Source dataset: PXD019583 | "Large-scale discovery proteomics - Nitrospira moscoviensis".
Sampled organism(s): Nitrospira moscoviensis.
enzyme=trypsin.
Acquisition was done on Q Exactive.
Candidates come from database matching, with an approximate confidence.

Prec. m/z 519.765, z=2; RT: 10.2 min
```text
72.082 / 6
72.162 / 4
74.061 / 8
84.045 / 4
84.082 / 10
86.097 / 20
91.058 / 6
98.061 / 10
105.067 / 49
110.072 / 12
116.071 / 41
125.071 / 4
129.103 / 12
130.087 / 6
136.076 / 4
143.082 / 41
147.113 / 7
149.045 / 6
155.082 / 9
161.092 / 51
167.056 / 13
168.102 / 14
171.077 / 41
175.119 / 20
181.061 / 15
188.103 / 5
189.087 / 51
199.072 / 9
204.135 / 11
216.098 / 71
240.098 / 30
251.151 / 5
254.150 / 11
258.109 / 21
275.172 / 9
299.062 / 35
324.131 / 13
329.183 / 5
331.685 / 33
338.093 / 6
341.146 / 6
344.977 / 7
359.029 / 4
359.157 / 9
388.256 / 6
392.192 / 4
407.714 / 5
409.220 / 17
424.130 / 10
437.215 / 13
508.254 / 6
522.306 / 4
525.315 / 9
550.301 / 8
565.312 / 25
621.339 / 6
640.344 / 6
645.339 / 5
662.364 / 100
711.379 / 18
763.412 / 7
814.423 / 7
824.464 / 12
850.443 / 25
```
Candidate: STSTPGVYAR - very high
Matched intensity: 42%
Backbone bonds with an ion: 6 of 9
Protein: Chymotrypsinogen A (P00766)
Protein positions: 221-230
Protein's organism: Bos taurus
Residues whose order the peaks leave open: S1-T2, G6-V7, Y8-A9
Labelled peaks: 72.082 = imm V | 74.061 = imm T | 136.076 = imm Y | 161.092 = a2 | 171.077 = b2-H2O | 175.119 = y1 | 189.087 = b2 | 254.150 = PGV internal | 258.109 = b3-H2O | 331.685 = y6²⁺ | 359.157 = b4-H2O | 392.192 = y3-NH3 | 409.220 = y3 | 565.312 = y5 | 645.339 = y6-NH3 | 662.364 = y6 | 763.412 = y7 | 850.443 = y8